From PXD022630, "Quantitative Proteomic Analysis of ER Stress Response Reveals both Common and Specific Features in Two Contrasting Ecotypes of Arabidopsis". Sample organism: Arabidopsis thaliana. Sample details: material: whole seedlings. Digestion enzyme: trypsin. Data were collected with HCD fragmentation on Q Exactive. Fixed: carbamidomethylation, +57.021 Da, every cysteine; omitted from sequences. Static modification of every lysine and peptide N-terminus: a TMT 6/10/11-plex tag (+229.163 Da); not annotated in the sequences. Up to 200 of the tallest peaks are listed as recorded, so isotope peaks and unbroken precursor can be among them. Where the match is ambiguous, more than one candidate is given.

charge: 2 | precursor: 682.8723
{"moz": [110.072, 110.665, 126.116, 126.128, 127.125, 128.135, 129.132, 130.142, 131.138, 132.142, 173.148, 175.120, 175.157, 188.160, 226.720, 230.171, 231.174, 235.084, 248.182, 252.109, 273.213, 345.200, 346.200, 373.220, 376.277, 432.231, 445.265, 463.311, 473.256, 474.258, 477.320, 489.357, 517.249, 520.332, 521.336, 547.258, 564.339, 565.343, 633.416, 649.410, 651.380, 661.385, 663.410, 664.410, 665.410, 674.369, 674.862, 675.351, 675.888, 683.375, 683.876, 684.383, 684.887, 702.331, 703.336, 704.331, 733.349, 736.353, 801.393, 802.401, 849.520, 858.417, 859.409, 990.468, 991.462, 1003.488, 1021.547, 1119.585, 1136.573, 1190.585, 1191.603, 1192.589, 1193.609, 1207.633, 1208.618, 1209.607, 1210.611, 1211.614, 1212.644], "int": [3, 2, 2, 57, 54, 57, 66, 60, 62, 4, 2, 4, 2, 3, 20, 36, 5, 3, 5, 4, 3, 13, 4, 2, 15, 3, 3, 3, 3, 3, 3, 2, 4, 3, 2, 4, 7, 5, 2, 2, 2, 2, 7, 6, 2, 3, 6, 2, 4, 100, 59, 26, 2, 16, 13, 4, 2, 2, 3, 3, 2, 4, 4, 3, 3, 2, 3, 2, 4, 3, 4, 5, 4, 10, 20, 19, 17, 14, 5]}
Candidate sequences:
  DQNDVGMK (99%)
Modifications: only the fixed ones
Elemental formula: C51[13C]8H99N13[15N]2O19S
Monoisotopic mass: 1363.7171 Da
Precursor mass error: +9.4 ppm
Cleavages seen: 6 of 7
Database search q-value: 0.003
Stretches of unproven order: N3-D4
Explained peaks: reporter ion = 126.116; reporter ion = 126.128; reporter ion = 127.125; reporter ion = 128.135; reporter ion = 129.132; reporter ion = 130.142; reporter ion = 131.138; reporter ion isotope = 132.142; intact tag = 230.171; intact tag isotope = 231.174; b1 = 345.200; b1 isotope = 346.200; y1 = 376.277; a2 = 445.265; b2 = 473.256; y3 = 564.339; y3 isotope = 565.343; y4 = 663.410; b4 = 702.331; b4 isotope = 703.336; b4 2nd isotope = 704.331; b5 = 801.393; b6 = 858.417